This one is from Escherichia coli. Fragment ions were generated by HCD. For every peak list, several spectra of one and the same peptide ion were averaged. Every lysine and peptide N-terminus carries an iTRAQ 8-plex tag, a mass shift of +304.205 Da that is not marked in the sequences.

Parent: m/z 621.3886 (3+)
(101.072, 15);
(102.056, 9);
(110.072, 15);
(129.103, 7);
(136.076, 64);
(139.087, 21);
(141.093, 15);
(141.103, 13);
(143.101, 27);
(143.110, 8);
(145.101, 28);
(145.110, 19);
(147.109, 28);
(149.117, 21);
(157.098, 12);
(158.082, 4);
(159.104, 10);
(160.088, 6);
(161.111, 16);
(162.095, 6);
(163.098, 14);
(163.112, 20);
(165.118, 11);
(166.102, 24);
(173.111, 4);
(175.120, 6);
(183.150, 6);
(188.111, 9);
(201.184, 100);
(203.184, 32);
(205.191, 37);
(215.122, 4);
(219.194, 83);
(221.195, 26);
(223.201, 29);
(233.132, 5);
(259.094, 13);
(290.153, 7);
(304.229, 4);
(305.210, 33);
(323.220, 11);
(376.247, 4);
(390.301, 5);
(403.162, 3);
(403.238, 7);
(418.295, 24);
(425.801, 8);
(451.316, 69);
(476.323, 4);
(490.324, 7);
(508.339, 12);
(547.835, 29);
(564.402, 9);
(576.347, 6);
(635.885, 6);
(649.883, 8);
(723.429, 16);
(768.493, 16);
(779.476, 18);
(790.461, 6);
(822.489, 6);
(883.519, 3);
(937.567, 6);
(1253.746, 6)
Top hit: LKEN[+0.9840]GFIK
Assignment confidence: 99%
PTMs: deamidation on N4; Explained intensity: 21%; Cleavages seen: 7 of 7; Source protein: Methionine--tRNA ligase (metG, P00959); Order not shown by the fragments: none
Peak labels:
102.056	immonium E
305.210	tag ion
390.301	a1
418.295	b1
425.801	b2(2+)
451.316	y1
490.324	b3(2+)
547.835	b4(2+)
564.402	y2
576.347	b5(2+)
649.883	b6(2+)
768.493	y4
883.519	y5